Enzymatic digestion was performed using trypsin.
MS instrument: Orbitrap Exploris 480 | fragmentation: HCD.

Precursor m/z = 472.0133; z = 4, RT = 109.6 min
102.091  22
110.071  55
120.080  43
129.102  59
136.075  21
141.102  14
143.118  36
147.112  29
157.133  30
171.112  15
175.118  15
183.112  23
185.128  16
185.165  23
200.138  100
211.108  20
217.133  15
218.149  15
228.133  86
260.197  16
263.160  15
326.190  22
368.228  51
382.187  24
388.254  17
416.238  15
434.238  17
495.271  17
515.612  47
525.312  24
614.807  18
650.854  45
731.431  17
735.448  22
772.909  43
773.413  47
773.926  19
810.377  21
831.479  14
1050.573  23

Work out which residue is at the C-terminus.
Lysine (K).

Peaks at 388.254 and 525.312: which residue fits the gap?
Taking the difference yields 137.058, in agreement with histidine (H), residue mass 137.059.

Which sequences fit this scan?
INIPFHIAEDPLHAVAK (99%)

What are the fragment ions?
110.071: H immonium | 120.080: F immonium | 129.102: y1-H2O | 143.118: AV-CO internal | 147.112: y1 | 157.133: IA-CO internal | 171.112: AV internal | 185.128: IA internal | 200.138: a2 | 211.108: b2-NH3 | 218.149: y2 | 228.133: b2 | 263.160: y5++ | 368.228: y7++ | 382.187: PFH internal | 388.254: y4 | 434.238: y12+++ | 495.271: IPFH internal | 515.612: y14+++ | 525.312: y5 | 650.854: y12++ | 735.448: y7 | 772.909: y14++ | 773.413: y14++ iso1